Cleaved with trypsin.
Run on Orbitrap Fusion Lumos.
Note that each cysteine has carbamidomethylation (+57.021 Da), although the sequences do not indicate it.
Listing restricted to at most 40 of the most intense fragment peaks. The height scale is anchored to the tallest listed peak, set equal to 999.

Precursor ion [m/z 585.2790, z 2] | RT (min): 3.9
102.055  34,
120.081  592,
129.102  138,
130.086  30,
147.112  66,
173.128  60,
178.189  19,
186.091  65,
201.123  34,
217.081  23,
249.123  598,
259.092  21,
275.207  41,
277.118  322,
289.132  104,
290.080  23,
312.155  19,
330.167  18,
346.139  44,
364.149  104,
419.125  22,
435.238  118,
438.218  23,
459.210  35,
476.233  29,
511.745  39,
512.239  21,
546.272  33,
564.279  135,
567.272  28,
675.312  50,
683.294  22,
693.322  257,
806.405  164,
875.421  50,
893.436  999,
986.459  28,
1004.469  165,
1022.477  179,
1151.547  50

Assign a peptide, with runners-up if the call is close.
FESLEECKK (very high)

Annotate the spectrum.
102.055 (imm E) | 120.081 (imm F) | 129.102 (y1-H2O) | 130.086 (y1-NH3) | 147.112 (y1) | 173.128 (internal SL-CO) | 201.123 (internal SL) | 217.081 (internal ES) | 249.123 (a2) | 259.092 (internal EE) | 275.207 (y2) | 277.118 (b2) | 289.132 (internal CK) | 290.080 (internal EC) | 312.155 (internal ESL-H2O) | 330.167 (internal ESL) | 346.139 (b3-H2O) | 364.149 (b3) | 419.125 (internal EEC) | 435.238 (y3) | 438.218 (y7-H2O²⁺) | 459.210 (internal ESLE) | 511.745 (y8²⁺) | 546.272 (y4-H2O) | 564.279 (y4) | 675.312 (y5-H2O) | 693.322 (y5) | 806.405 (y6) | 875.421 (y7-H2O) | 893.436 (y7) | 1004.469 (y8-H2O) | 1022.477 (y8)

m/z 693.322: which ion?
m/z 693.322: y5, the last 5 residues (EECKK), charge 1+.

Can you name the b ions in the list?
b2 and b3.

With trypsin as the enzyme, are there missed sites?
It contains 1, located after K8.

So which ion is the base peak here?
m/z 893.436 is identified as y7, representing the last 7 residues (SLEECKK), charge 1+.